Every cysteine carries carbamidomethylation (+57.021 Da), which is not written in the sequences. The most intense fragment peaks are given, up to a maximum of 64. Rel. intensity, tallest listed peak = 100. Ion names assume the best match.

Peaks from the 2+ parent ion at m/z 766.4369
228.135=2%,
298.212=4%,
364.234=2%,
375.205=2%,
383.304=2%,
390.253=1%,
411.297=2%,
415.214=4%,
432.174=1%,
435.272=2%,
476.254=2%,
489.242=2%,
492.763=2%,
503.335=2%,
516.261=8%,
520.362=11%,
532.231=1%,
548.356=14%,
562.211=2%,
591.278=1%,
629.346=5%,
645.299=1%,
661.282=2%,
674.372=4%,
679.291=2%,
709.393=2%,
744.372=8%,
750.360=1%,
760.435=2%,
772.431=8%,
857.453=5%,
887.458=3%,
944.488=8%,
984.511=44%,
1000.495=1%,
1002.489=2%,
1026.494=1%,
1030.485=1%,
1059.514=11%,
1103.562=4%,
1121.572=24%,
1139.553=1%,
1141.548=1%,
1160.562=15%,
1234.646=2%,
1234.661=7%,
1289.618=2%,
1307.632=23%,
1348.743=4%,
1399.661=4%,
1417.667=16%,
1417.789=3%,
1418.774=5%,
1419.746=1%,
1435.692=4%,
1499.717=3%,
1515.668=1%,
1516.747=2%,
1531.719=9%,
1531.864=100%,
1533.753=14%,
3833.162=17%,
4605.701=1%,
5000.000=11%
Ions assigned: internal GLG = 228.135; b3 = 298.212; internal ILH = 364.234; a4 = 383.304; b4 = 411.297; internal AILH = 435.272; y5 = 489.242; y10²⁺ = 492.763; a5 = 520.362; b5 = 548.356; y13²⁺ = 674.372; b7 = 760.435; y8 = 772.431; y9 = 887.458; y10 = 984.511; y11-H2O = 1103.562; y11 = 1121.572; y12 = 1234.661; y14 = 1418.774; precursor = 1531.864
What it could be: {"IAILHPDLGLGGAER": "50%", "IAILHPDLGIGGAER": "50%"}
Mass alone cannot separate the I and L versions.

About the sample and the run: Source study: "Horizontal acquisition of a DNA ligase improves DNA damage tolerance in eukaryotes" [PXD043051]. The sample under study is from Adineta vaga. The sample: material: whole animal soluble protein extract. For digestion, trypsin was used. Spectra were acquired on timsTOF Pro.